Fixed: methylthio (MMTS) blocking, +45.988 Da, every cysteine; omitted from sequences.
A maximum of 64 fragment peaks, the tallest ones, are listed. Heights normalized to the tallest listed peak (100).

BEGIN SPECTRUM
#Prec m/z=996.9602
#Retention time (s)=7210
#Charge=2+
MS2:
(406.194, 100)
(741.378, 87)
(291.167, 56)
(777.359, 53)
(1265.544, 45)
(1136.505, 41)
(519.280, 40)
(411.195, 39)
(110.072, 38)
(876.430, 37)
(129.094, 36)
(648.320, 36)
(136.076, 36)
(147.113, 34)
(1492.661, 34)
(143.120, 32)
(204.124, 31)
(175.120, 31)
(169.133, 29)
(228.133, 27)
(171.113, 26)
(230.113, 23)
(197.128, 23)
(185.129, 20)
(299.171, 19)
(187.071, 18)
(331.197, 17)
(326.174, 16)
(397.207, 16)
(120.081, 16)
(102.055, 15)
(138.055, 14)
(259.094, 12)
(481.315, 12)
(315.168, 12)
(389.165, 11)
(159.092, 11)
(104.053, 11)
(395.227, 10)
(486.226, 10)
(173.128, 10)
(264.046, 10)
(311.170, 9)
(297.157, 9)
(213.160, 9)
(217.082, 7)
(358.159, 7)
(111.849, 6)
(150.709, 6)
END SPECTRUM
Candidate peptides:
* VAGSGEGGLEEMVEELN[Deamidated]SGK (99%)
Chemical formula: C81H133N21O35S
Mass error: +3.3 ppm
Explained intensity: 53%
Protein match: Drebrin like (DBNL, A0A8V0Z2V6)
Location: 42-61
Residues the ladder does not order: V1-A2, G5-E6, G7-L9, E11-M12, S18-G19
Annotated peaks: immonium E 102.055 | immonium M 104.053 | a_2 143.120 | y_1 147.113 | b_2 171.113 | internal GE 187.071 | b_3 228.133 | internal EE 259.094 | y_3 291.167 | b_4-H2O 297.157 | b_4 315.168 | internal VEE 358.159 | y_4-NH3 389.165 | y_4 406.194 | y_5 519.280 | y_6 648.320 | y_7 777.359 | y_8 876.430 | y_10 1136.505 | y_11 1265.544 | y_14 1492.661

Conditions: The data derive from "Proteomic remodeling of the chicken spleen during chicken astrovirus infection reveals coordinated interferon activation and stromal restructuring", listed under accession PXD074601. Species sampled: Gallus gallus. Sample conditions: strain: specific-pathogen-free White Leghorn; material: spleen; time: 4 days post-infection. Protease used: trypsin. The data come from Q Exactive.